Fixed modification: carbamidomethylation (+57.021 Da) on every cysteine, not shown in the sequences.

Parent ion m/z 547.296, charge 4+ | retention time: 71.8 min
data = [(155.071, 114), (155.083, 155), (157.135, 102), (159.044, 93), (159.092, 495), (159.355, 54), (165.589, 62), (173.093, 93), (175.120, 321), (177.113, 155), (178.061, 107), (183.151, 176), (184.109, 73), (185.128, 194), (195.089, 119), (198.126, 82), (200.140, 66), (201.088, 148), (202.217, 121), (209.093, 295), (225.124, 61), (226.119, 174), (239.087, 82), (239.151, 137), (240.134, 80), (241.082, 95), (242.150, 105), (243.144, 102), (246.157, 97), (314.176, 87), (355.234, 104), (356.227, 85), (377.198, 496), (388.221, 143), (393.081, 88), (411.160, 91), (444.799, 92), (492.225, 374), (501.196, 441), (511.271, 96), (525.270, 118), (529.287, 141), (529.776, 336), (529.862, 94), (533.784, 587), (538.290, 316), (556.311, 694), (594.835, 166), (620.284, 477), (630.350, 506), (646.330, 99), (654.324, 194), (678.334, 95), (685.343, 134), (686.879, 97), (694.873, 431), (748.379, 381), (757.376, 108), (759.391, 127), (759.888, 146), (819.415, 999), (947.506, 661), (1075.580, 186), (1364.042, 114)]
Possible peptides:
  NKLAELEEALQKAKQDMAR | firm, 99%
Mods: none
Formula: C92H160N28O31S
Calculated mass: 2185.1525 Da
Matched intensity: 60%
Bonds covered: 16 of 18
Protein match: Keratin, type II cytoskeletal 5 (KRT5, P13647)
Residues whose order the peaks leave open: N1-K2, A4-E5
Ion assignments: internal LA-CO 157.135 | internal AE-CO 173.093 | y(1) 175.120 | internal LA 185.128 | internal KA 200.140 | internal AE 201.088 | b(2)-NH3 226.119 | internal LQ 242.150 | b(2) 243.144 | y(2) 246.157 | b(3) 356.227 | y(3) 377.198 | y(4) 492.225 | y(9)-H2O++ 529.287 | y(9)-NH3++ 529.776 | y(9)++ 538.290 | b(5) 556.311 | y(10)++ 594.835 | y(5) 620.284 | y(11)++ 630.350 | y(12)++ 694.873 | y(6) 748.379 | y(13)++ 759.391 | y(13)++ iso1 759.888 | y(7) 819.415 | y(8) 947.506 | y(9) 1075.580

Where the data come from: The sample originates from Homo sapiens. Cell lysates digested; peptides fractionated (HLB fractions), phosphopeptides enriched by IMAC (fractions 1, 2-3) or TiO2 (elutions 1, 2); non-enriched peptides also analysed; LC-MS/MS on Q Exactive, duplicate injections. Recorded for this sample: material: cultured colon cancer cells; method: Q Exactive LC-MS/MS. Digestion of the proteins employed trypsin. Fragmentation was done with HCD.